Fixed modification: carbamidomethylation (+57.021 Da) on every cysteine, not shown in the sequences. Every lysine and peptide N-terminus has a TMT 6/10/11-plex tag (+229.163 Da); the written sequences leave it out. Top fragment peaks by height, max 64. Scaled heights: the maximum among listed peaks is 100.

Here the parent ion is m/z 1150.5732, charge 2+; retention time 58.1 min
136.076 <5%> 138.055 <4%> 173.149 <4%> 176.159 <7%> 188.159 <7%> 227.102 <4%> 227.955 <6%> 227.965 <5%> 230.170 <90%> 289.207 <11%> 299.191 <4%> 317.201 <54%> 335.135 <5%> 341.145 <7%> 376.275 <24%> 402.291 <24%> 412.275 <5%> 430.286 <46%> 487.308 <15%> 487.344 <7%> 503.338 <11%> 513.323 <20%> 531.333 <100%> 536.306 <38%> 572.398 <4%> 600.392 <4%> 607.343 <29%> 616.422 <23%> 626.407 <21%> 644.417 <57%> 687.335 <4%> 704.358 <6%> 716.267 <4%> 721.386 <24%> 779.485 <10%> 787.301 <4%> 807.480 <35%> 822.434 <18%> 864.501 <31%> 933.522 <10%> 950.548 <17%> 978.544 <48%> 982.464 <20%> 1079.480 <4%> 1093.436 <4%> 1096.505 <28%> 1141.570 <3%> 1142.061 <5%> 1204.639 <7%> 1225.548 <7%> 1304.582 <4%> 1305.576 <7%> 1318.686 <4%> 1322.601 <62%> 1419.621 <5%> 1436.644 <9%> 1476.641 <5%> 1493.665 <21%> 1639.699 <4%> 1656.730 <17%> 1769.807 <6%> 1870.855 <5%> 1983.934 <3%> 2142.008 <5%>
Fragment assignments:
376.28  y1
536.31  y2
607.34  y3
721.39  y4
822.43  y5
982.46  y6
1096.51  y7
1225.55  y8
1322.60  y9
1436.64  y10
1493.67  y11
1656.73  y12
1769.81  y13
1870.86  y14
1983.93  y15
317.20  b1
430.29  b2
531.33  b3
644.42  b4
807.48  b5
864.50  b6
978.54  b7
1204.64  b9
1318.69  b10
704.36  y4-NH3
1079.48  y7-NH3
1304.58  y9-H2O
1305.58  y9-NH3
1419.62  y10-NH3
1476.64  y11-NH3
1639.70  y12-NH3
412.28  b2-H2O
513.32  b3-H2O
626.41  b4-H2O
289.21  a1
402.29  a2
503.34  a3
616.42  a4
779.49  a5
950.55  a7
1141.57  p-H2O(2+)
1142.06  p-NH3(2+)
227.10  internal PE
335.14  internal YGN
341.15  internal NPE
716.27  internal PENCTN
136.08  imm Y
230.17  tag ion
Proposed peptide: SITIYGNPENCTNACK, probability 99%
Mods: only the fixed ones; Theoretical neutral mass: 2299.1342 Da; Backbone bonds with an ion: 15 of 15; Organism: Drosophila melanogaster; Observed mass: 2299.132 Da; Residues whose order the peaks leave open: none

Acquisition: Sample from Drosophila melanogaster. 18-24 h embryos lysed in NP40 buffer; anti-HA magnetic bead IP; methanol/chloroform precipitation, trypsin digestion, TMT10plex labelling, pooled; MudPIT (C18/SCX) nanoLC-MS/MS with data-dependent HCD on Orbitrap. Conditions of this sample: material: embryos; time: 18-24 h after egg laying; extract: anti-HA immunoprecipitation; mixed conditions: BRWD3-HA IP and Oregon-R control IP, 3 replicates each. Enzyme: trypsin. Fragment spectra were generated by HCD and measured on Orbitrap Fusion.